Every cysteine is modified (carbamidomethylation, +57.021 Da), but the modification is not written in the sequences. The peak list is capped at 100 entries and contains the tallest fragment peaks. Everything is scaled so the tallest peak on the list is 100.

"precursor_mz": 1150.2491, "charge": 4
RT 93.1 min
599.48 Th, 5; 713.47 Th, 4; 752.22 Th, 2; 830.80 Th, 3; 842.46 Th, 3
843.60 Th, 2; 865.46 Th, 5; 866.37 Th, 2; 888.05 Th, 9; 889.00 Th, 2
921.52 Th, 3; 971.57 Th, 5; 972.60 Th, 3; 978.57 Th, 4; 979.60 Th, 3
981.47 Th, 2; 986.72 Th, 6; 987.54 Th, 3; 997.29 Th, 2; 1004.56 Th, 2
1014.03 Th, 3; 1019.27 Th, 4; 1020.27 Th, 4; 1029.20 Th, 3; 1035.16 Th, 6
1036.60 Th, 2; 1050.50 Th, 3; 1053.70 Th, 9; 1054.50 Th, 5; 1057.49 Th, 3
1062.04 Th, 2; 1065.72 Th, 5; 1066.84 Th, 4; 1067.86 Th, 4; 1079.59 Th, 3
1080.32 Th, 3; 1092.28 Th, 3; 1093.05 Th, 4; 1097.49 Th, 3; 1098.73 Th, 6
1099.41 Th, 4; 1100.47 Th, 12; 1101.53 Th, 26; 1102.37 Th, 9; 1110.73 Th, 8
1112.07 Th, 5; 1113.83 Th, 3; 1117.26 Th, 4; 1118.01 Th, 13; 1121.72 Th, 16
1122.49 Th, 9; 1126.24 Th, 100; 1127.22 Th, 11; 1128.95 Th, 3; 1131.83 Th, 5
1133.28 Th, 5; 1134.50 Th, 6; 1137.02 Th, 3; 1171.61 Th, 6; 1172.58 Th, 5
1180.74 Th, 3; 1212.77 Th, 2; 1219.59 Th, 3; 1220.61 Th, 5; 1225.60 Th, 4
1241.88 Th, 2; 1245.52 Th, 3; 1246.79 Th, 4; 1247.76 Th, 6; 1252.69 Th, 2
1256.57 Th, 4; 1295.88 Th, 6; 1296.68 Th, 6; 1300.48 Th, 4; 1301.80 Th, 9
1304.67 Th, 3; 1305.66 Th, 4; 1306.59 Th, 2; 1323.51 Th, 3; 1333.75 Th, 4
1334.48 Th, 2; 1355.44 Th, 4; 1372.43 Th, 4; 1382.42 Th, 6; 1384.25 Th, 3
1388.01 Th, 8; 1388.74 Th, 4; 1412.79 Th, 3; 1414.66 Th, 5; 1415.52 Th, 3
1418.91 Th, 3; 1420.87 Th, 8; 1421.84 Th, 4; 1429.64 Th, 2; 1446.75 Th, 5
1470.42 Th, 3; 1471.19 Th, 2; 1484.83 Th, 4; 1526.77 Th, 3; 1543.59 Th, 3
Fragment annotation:
599.48 → y5
713.47 → y6
842.46 → y7
865.46 → b8
866.37 → b8 iso1
888.05 → b16^2+
978.57 → b9
979.60 → b9 iso1
1100.47 → y9
1126.24 → precursor-98^4+
1171.61 → y10
1305.66 → b12
1306.59 → b12 iso1
1429.64 → y12
Assignment: LPEPEALDLPDDLKLDS[+79.9663]EDKS[+79.9663]GGEDTDNEEAEEENPLEIK
Assignment confidence: 40%
Next best: LPEPEALDLPDDLKLDSEDKS[+79.9663]GGEDT[+79.9663]DNEEAEEENPLEIK, probability 35%; LPEPEALDLPDDLKLDS[+79.9663]EDKSGGEDT[+79.9663]DNEEAEEENPLEIK, probability 25%
These differ only in where the modification sits.

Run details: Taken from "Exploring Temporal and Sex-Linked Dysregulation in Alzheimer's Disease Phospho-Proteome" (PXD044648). The sample under study is from Mus musculus. Digestion enzyme: trypsin. Data were collected with CID fragmentation on LTQ Orbitrap Elite. Low-resolution MS/MS; allow 0.5 m/z on fragment masses.